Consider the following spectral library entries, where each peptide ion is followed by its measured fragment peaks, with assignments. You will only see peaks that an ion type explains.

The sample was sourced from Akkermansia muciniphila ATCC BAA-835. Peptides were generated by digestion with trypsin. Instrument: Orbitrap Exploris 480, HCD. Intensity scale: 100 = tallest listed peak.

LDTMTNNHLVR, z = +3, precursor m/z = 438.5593
104.053: 99 [Imm-M]
110.071: 39 [Imm-H]
175.119: 66 [y1]
201.124: 35 [a2]
229.119: 39 [b2]
274.187: 21 [y2]
387.273: 34 [y3]
418.231: 17 [y7-H2O^2+]
427.237: 47 [y7^2+]
492.758: 42 [y8^2+]
524.329: 22 [y4]
534.767: 19 [y9-NH3^2+]
543.278: 23 [y9^2+]
600.795: 22 [y10^2+]
638.372: 29 [y5]
752.421: 40 [y6]
853.465: 100 [y7]
Confidence: near certain

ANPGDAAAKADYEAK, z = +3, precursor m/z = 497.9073
102.055: 5 [Imm-E]
129.102: 100 [y1-H2O]
130.086: 11 [y1-NH3]
136.075: 7 [Imm-Y]
147.113: 19 [y1]
155.082: 5 [PG internal]
158.091: 7 [a2]
169.061: 29 [b2-NH3]
186.087: 29 [b2]
200.140: 5 [y2-H2O]
218.150: 24 [y2]
270.108: 21 [PGD internal]
341.145: 13 [PGDA internal]
412.184: 10 [PGDAA internal]
436.213: 37 [y13^3+]
483.221: 9 [b11-NH3^2+]
483.749: 7 [y9^2+]
510.257: 13 [y4]
519.267: 10 [y10^2+]
576.779: 9 [y11^2+]
605.291: 27 [y12^2+]
607.270: 5 [y5-H2O]
625.282: 8 [y5]
644.810: 5 [y13-H2O^2+]
653.817: 68 [y13^2+]
678.312: 4 [y6-H2O]
696.317: 29 [y6]
824.414: 13 [y7]
895.447: 16 [y8]
966.497: 9 [y9]
1037.529: 5 [y10]
1209.580: 4 [y12]
Confidence: near certain

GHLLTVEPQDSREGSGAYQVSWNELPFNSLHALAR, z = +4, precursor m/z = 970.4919
101.071: 5 [Imm-Q]
110.071: 5 [Imm-H]
136.076: 7 [Imm-Y]
159.092: 20 [Imm-W]
175.119: 7 [y1]
195.088: 47 [b2]
226.119: 7 [PQ internal]
244.093: 7 [QD internal]
308.172: 50 [b3]
421.255: 17 [b4]
430.278: 8 [y4]
504.293: 6 [b5-H2O]
517.204: 8 [SWNE internal]
522.303: 10 [b5]
563.311: 43 [y10^2+]
567.337: 12 [y5]
603.367: 9 [b6-H2O]
619.853: 12 [y11^2+]
621.370: 8 [b6]
750.416: 22 [b7]
767.455: 9 [y7]
867.927: 11 [b17^2+]
881.092: 8 [b24^3+]
918.490: 14 [y16-H2O^2+]
949.456: 12 [b18^2+]
966.225: 7 [precursor-NH3^4+]
1013.481: 18 [b19^2+]
1028.571: 6 [y9]
1063.032: 14 [b20^2+]
1097.550: 9 [b21-H2O^2+]
1106.553: 12 [b21^2+]
1125.616: 100 [y10]
1153.568: 8 [y31^3+]
1238.704: 11 [y11]
1321.125: 10 [b24^2+]
1367.726: 8 [y12]
1377.672: 8 [b25^2+]
1481.785: 6 [y13]
1482.800: 7 [y13 isotope]
Confidence: very likely